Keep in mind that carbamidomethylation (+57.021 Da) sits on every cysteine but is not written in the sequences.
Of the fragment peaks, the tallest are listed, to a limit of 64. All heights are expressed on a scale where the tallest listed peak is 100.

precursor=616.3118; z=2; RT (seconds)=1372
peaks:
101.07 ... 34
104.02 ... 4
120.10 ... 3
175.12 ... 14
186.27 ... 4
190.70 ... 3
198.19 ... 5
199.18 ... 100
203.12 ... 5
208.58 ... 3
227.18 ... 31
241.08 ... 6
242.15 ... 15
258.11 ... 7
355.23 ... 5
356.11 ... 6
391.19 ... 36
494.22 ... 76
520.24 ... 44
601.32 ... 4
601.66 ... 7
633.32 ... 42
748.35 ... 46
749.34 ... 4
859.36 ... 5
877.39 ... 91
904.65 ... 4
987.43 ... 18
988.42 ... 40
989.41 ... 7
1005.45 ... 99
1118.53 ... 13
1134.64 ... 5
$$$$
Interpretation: LLQEDLESER, probability 0.99
Chemical formula: C51H86N14O21
Intensity explained: 90%
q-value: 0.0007
Protein: Paramyosin (A0A2P0XJ16)
Species: Periplaneta americana
Interpreted peaks:
101.07	Q immonium
175.12	y(1)
199.18	a(2)
227.18	b(2)
242.15	internal LQ
258.11	internal QE
355.23	b(3)
391.19	y(3)
494.22	y(8)-H2O++
520.24	y(4)
633.32	y(5)
748.35	y(6)
877.39	y(7)
987.43	y(8)-H2O
988.42	y(8)-NH3
1005.45	y(8)
1118.53	y(9)

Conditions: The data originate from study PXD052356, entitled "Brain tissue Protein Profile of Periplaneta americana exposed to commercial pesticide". This one is from Periplaneta americana. Sample details: material: brain tissue; treatment: commercial pesticide (Laxman Rekha). Peptides were produced with trypsin as the protease. Tandem mass spectra were obtained on Q Exactive by means of HCD fragmentation.